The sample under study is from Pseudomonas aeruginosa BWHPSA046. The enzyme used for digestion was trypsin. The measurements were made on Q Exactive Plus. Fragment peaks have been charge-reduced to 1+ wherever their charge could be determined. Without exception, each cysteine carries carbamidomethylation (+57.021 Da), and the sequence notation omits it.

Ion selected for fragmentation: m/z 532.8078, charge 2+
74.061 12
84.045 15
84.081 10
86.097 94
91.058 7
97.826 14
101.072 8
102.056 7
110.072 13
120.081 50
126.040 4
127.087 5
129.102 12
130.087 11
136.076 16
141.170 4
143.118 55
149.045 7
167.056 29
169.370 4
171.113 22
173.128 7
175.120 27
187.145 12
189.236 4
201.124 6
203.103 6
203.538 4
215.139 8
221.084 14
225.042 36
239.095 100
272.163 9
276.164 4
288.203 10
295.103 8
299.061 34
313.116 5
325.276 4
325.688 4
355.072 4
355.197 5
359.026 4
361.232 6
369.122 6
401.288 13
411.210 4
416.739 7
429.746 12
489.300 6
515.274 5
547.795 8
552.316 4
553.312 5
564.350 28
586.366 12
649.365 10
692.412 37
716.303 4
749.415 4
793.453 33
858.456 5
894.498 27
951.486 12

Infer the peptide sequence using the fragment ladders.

Precursor record: m/z 532.8078 | charge 2+ | neutral mass 1063.601 Da.

With water plus a proton (19.018) as the starting point, the y ladder from the C-terminus reads:
y1 175.120: +156.102 = R
y2 288.203: +113.083 = L/I
y3 401.288: +113.085 = L/I
y4 564.350: +163.062 = Y
y5 692.412: +128.062 = Q
y6 793.453: +101.041 = T
y7 894.498: +101.045 = T
From the end of the y ladder to the whole peptide (MH+): 170.11 = maybe A + V, or G + L/I; order not shown

b ladder from the N-terminus, baseline proton = 1.007:
b2 171.113: +170.106 = maybe A + V, or G + L/I; order not shown
b3 272.163: +101.050 = T

From these steps alone: (170.106 Da)TTQYLLR. L stands for leucine or isoleucine, which have the same mass.

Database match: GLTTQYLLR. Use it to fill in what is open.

- GL: calculated 170.106, observed 170.106
Peptide mass: 1063.603 Da (calculated).

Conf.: high, 99%
Explained peaks: 175.120 -> y1 +R, 288.203 -> y2 +L, 401.288 -> y3 +L, 564.350 -> y4 +Y, 692.412 -> y5 +Q, 793.453 -> y6 +T, 894.498 -> y7 +T, 171.113 -> b2 +GL, 272.163 -> b3 +T, 355.197 -> b4-H2O, 143.118 -> a2, 74.061 -> imm. T, 84.045 -> imm. Q-NH3, 86.097 -> imm. L/I, 101.072 -> imm. Q, 136.076 -> imm. Y